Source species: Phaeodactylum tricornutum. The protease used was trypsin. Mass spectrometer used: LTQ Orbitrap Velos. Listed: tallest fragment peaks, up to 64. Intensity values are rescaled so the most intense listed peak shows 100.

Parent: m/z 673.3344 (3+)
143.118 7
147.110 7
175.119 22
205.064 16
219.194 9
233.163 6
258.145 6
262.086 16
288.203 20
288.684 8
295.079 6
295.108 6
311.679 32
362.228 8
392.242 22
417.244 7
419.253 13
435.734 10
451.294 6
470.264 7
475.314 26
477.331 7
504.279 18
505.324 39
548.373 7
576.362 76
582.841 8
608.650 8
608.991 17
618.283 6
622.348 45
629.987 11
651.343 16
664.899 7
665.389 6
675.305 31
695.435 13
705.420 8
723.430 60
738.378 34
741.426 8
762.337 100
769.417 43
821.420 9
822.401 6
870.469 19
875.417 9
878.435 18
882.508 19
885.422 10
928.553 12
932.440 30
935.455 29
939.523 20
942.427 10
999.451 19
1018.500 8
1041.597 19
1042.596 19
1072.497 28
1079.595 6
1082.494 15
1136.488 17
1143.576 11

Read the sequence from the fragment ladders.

Precursor m/z 673.3344 at 3+ works out to 2016.981 Da neutral mass.

Reading from the C-terminal end, the y series starts at water plus a proton (19.018):
y1 175.119: +156.101 = R
y? 618.283: +443.164 = residues not identified by this step
y? 675.305: +57.022 = G
y? 762.337: +87.032 = S
y? 875.417: +113.080 = L/I
y? 932.440: +57.023 = G
y? 1136.488: +204.048 = a gap that may be G + M(+15.99) (this step gives no order)
From the final y ion to the full peptide (MH+): 881.50 = residues not identified by this step

Here is the b series, read from the N-terminus and starting from a proton (1.007):
b1 362.228: +361.221 = G with the terminal +304.21
b2 475.314: +113.086 = L/I
b3 622.348: +147.034 = M(+15.99)
b4 769.417: +147.069 = F
b5 882.508: +113.091 = L/I
b6 939.523: +57.015 = G
b8 1143.576: +204.053 = a gap that may be G + M(+15.99) (this step gives no order)

b 939.523 plus y 932.440 differs from the neutral mass plus two protons by 147.03 = M(+15.99)

These steps get as far as (itraq8)-GLM(ox)FLGM(ox)GLSG<443.164>R, leaving the gaps open. I and L are not distinguished.

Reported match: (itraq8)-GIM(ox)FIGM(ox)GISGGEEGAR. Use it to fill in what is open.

- GEEGA: calculated 443.165, observed 443.164
Total: 2016.992 Da calculated, 2016.981 Da from the precursor.

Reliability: confident, 99%
Peaks accounted for: y8 = 762.337 | b3 = 622.348 | b4 = 769.417 | y7 = 675.305 | y10 = 932.440 | y12-CH4SO = 1072.497 | b2 = 475.314 | y1 = 175.119 | b6 = 939.523 | b5 = 882.508 | y12 = 1136.488 | int. GM(ox)G = 262.086 | b8 = 1143.576 | y9 = 875.417 | a4 = 741.426 | b1 = 362.228 | b4-CH4SO = 705.420 | int. GIS = 258.145 | y6 = 618.283